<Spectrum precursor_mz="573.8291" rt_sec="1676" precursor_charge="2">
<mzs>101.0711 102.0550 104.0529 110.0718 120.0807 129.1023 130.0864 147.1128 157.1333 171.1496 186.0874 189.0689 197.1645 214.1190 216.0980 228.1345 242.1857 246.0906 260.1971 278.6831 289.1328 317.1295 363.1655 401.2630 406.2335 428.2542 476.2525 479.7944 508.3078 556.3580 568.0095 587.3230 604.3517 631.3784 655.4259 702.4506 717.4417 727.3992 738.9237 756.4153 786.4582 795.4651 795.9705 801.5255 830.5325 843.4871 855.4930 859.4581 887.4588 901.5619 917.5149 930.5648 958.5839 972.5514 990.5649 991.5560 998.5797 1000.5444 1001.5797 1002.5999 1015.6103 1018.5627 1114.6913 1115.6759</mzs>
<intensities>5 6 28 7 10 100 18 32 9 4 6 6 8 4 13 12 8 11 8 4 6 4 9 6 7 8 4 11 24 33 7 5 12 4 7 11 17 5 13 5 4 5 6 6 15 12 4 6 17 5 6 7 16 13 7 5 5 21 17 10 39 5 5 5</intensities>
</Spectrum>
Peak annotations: y1 +K at 147.11 | y2 +L at 260.20 | y5 +RGM at 604.35 | y6 +L at 717.44 | y7 +L at 830.53 | y8 +A at 901.56 | y9 +G at 958.58 | y9²⁺ at 479.79 | y10 +G at 1015.61 | y10²⁺ at 508.31 | b2 +MG at 189.07 | b3 +G at 246.09 | b4 +A at 317.13 | b8 at 756.42 | b9 +M at 887.46 | b10 +L at 1000.54 | y1-H2O at 129.10 | y1-NH3 at 130.09 | y2-H2O at 242.19 | y5-NH3 at 587.32 | y10-NH3 at 998.58 | a4 at 289.13 | a9 at 859.46 | a10 at 972.55 | int GGA at 186.09 | immonium M at 104.05
Likeliest peptide: MGGALLRGMLK
Conf.: 0.99
PTMs: none; Error: +2.0 ppm; Explained intensity: 59%; Backbone bonds with an ion: 9 of 10; Protein's organism: Akkermansia muciniphila; Neutral mass: 1145.644 Da; Order not fixed by the main ion series: R7-G8
Likely co-fragmented peptide: GAVVNASEFGMVPGVRK [z=3] - b3 at 228.13 | y5 at 556.36 | y6 at 655.43 | y8 at 843.49

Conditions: Taxon: Akkermansia muciniphila ATCC BAA-835. Sample details: strain: MucT (ATCC BAA-835); material: cells; medium: basal medium; treatment: vehicle control; time: 21 h. Peptides were generated by digestion with trypsin. Data were collected with HCD fragmentation on Orbitrap Exploris 480.